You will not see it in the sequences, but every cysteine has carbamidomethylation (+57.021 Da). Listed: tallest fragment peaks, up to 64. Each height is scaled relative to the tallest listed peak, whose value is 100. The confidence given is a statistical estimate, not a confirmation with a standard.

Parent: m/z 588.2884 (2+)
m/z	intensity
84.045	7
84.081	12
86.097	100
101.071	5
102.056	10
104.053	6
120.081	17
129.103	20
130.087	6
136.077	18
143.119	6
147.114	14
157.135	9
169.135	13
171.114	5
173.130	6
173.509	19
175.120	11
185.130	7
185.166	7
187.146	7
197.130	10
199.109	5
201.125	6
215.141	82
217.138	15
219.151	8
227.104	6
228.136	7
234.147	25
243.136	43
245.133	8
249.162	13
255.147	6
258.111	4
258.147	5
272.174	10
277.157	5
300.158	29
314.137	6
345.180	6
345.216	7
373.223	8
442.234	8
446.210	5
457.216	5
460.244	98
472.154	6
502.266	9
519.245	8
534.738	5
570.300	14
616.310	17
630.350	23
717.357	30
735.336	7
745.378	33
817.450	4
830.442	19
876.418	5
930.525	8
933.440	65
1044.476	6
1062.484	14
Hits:
1. LEGMDGLPESK | 99%
Chemical formula: C49H82N12O19S; Share of listed intensity explained: 63%; Cleavages seen: 8 of 10; Measured neutral mass: 1174.562 Da; Residues the ladder does not order: G6-L7, P8-E9
Ions assigned: 84.045 is imm(E-H2O), 84.081 is imm(K-NH3), 86.097 is imm(L/I), 102.056 is imm(E), 104.053 is imm(M), 129.103 is y1-H2O, 130.087 is y1-NH3, 143.119 is int. GL-CO, 147.114 is y1, 171.114 is int. GL, 199.109 is int. PE-CO, 215.141 is a2, 227.104 is int. PE, 234.147 is y2, 243.136 is b2, 300.158 is b3, 314.137 is int. PES, 345.180 is y3-H2O, 442.234 is y4-H2O, 460.244 is y4, 630.350 is y6, 745.378 is y7, 876.418 is y8, 933.440 is y9, 1044.476 is y10-H2O, 1062.484 is y10

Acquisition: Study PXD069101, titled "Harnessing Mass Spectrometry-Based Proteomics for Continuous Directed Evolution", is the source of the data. The sample was obtained from Saccharomyces cerevisiae. Protease used: trypsin. Fragment ions were generated by HCD.